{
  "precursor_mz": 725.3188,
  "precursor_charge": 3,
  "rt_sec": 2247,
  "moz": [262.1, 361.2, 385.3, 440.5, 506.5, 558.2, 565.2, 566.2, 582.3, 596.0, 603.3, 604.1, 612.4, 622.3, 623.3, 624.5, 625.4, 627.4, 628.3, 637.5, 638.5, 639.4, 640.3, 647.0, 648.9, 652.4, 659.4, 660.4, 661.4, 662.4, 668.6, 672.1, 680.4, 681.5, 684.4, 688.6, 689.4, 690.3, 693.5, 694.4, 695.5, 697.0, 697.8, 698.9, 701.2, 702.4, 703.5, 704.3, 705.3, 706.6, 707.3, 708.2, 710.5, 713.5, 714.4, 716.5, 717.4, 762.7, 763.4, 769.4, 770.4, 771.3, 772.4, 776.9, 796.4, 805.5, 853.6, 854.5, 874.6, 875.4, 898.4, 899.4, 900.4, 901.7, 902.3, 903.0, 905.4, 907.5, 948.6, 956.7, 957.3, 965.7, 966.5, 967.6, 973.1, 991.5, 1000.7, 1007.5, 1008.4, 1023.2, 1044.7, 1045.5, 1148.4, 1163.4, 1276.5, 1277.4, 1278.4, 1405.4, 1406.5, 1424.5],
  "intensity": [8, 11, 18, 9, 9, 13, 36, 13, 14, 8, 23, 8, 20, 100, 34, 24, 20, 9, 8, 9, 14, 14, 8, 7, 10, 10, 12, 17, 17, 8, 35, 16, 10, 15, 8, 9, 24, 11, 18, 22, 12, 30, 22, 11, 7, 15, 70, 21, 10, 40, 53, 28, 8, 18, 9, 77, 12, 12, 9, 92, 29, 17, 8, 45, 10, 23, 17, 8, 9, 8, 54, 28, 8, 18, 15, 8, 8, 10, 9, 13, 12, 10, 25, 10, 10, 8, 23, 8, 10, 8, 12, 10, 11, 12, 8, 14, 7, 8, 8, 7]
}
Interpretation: GWKWGGC(cam)SEDIEFGGM(ox)VSR
ID confidence: near certain, 99%
Runners-up: none
PTMs: carbamidomethylation on C7 and oxidation on M16
Formula: C94H136N26O30S2
Explained intensity: 41%
Bond coverage: 10 of 18
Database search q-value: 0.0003
Precursor neutral mass: 2172.935 Da
Order not fixed by the main ion series: W2-W4, G5-D10, G15-M16
Peak identities: y2+ = 262.1, y3+ = 361.2, y5+ = 565.2, y6+ = 622.3, y7+ = 769.4, y7++ = 385.3, y8+ = 898.4, y9++ = 506.5, y18+++ = 706.6, b4+ = 558.2, b10+ = 1163.4, b10++ = 582.3, b11+ = 1276.5, b12+ = 1405.4, b12++ = 703.5, b13++ = 776.9, b14++ = 805.5, b16++ = 907.5, b18++ = 1000.7, b18-H2O++ = 991.5, y12++ or b6+ = 672.1, b8-NH3+ or y16++ = 902.3, y5+ iso1 = 566.2, y6+ iso1 = 623.3, y7+ iso1 = 770.4, y8+ iso1 = 899.4, b12+ iso1 = 1406.5

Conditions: Experimental condition: run type: standard; material: synthetic tryptic peptide pool. Acquired on Orbitrap Fusion ETD with CID. Fragment m/z values are accurate only to about 0.5. The peptides are synthetic standards.